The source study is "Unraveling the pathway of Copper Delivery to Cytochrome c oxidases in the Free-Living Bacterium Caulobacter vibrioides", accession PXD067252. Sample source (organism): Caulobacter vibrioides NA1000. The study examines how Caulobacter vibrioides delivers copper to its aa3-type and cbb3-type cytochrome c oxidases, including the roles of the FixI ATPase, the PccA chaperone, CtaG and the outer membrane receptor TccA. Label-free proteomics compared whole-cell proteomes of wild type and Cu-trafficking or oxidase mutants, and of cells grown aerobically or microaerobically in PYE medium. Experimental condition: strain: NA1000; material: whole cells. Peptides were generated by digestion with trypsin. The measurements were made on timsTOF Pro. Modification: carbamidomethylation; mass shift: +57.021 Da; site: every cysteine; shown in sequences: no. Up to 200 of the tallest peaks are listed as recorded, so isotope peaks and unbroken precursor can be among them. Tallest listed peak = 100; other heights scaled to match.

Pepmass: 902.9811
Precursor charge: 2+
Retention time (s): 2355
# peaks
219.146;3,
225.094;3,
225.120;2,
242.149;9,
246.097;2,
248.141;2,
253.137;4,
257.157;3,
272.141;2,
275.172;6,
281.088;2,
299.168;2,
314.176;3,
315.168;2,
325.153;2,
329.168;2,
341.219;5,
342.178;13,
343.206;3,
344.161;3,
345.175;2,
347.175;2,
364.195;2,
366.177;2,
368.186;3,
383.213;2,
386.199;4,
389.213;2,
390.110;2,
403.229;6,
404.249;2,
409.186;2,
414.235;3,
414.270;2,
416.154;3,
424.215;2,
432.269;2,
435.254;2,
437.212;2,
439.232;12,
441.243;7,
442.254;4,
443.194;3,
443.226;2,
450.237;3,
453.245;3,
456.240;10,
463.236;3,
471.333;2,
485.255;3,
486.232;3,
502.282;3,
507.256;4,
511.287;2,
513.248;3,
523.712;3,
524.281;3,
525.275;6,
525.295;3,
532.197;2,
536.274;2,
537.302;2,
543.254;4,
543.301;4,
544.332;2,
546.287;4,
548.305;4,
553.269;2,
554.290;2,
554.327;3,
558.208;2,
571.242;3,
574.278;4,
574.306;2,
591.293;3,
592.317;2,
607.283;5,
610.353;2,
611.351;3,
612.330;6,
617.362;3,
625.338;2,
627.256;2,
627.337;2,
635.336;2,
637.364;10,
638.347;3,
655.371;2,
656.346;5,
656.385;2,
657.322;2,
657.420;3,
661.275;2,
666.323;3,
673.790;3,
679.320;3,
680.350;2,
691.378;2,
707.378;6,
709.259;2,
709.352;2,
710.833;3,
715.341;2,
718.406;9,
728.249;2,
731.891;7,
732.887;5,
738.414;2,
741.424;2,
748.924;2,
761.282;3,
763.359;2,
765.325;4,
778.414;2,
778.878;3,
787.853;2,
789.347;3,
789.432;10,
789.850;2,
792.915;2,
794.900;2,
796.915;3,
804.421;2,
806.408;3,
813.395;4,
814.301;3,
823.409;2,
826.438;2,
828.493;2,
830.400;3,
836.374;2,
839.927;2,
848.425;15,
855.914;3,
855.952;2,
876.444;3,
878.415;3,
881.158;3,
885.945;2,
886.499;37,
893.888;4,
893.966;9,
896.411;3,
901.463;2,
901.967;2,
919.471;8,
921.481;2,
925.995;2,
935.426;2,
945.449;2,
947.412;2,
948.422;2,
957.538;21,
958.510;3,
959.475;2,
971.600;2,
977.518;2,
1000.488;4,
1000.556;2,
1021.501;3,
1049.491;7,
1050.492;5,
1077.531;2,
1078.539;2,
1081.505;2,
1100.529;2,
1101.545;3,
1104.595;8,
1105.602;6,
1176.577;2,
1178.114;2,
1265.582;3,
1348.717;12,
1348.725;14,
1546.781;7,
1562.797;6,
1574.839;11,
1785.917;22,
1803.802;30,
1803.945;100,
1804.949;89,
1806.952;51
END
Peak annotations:
m/z 275.172: y2 +QK
m/z 403.229: y3 +Q
m/z 617.362: y5 +TL
m/z 718.406: y6 +T
m/z 789.432: y7 +A
m/z 886.499: y8 +P
m/z 957.538: y9 +A
m/z 1104.595: y10 +F
m/z 1348.725: y12 +PF
m/z 731.891: y13 2+ +N
m/z 242.149: b2 +IQ
m/z 554.290: b5 +TNP
m/z 848.425: b7 +FF
m/z 919.471: b8 +A
m/z 386.199: y3-NH3
m/z 1546.781: y14-NH3
m/z 225.120: b2-NH3
m/z 439.232: b4-H2O
m/z 536.274: b5-H2O
m/z 893.966: prec-H2O 2+
m/z 1804.949: prec
m/z 463.236: internal PFFA
m/z 1105.602: y10 iso1
Top candidate: IQTNPFFAPATTLQQK 0.99
Elemental formula: C83H129N21O24
Share of listed intensity explained: 30%
Bonds covered: 12 of 15
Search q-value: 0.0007
Protein match: TonB-dependent receptor (CCNA_02048, A0A0H3C9P0)
Location: 391-406
Organism: Caulobacter vibrioides
Measured neutral mass: 1803.948 Da
Termini: one end was not made by the enzyme
Order not fixed by the main ion series: I1-Q2, T12-L13, Q15-K16